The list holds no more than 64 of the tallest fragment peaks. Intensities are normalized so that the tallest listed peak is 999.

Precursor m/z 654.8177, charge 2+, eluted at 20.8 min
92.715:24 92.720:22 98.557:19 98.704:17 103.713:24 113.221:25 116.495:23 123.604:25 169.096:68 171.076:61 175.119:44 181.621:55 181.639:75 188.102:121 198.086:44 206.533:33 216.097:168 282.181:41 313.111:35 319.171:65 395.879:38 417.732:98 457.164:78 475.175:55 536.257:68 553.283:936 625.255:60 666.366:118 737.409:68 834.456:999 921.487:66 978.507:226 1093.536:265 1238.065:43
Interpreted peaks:
mz,ion
175.119,y1
319.171,y3
553.283,y5
666.366,y6
737.409,y7
834.456,y8
417.732,y8^2+
921.487,y9
978.507,y10
1093.536,y11
216.097,b2
475.175,b5
536.257,y5-NH3
198.086,b2-H2O
313.111,b3-H2O
457.164,b5-H2O
625.255,b7-H2O
188.102,a2
169.096,PA internal
282.181,PAI internal
First choice: NTDGSPAIPHGSR (99%)
Molecular formula: C53H85N19O20; Calculated monoisotopic mass: 1307.6218 Da; Intensity explained: 88%; Termini: one end was not made by the enzyme; Stretches of unproven order: N1-T2, P9-H10, G11-S12

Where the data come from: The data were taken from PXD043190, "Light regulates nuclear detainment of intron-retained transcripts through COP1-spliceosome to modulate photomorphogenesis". Sample species: Arabidopsis thaliana. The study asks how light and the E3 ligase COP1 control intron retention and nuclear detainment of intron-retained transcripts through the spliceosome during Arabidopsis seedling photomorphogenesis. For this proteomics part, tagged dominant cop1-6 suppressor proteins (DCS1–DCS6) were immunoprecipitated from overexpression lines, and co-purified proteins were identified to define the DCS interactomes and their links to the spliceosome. Recorded for this sample: genotype: DCS1 overexpression (YFP tag); treatment: immunoprecipitation bait DCS1 (YFP tag). Cleaved with trypsin. Instrument: Orbitrap Fusion, HCD.